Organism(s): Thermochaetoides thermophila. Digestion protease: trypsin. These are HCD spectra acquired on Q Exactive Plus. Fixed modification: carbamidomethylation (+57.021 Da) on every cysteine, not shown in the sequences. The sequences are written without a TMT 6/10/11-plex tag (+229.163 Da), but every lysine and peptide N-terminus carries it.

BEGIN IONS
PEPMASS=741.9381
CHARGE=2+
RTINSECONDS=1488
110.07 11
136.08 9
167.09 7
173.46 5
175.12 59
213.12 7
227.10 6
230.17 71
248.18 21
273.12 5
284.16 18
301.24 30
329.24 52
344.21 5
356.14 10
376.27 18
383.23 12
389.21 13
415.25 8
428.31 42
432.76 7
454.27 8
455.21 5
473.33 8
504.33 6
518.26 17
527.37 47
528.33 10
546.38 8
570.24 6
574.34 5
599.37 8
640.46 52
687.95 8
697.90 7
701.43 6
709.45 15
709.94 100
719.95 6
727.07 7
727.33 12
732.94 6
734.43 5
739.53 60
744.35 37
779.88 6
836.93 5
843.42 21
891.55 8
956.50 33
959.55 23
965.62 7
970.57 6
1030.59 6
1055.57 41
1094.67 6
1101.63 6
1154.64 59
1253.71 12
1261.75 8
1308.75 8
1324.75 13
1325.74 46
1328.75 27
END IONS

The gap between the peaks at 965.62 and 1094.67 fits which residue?
The gap equals 129.05 and corresponds to glutamate (E), which has a residue mass of 129.04.

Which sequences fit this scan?
VVVIVPEEVDR 99%

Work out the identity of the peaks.
230.17 [tag ion] | 739.53 [b5] | 1154.64 [y10] | 175.12 [y1] | 329.24 [b1] | 640.46 [b4] | 527.37 [b3] | 428.31 [b2] | 1055.57 [y9] | 744.35 [y6] | 956.50 [y8] | 301.24 [a1] | 843.42 [y7] | 518.26 [y4] | 389.21 [y3] | 727.33 [y6-NH3] | 356.14 [internal PEE] | 1308.75 [b10] | 965.62 [b7] | 1094.67 [b8] | 570.24 [internal PEEVD] | 227.10 [internal PE] | 732.94 [precursor-H2O^2] | 273.12 [y2-NH3] | 455.21 [internal VPEE]

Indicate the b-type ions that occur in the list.
b1, b2, b3, b4, b5, b7, b8 and b10.

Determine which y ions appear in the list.
y1, y3, y4, y6, y7, y8, y9 and y10.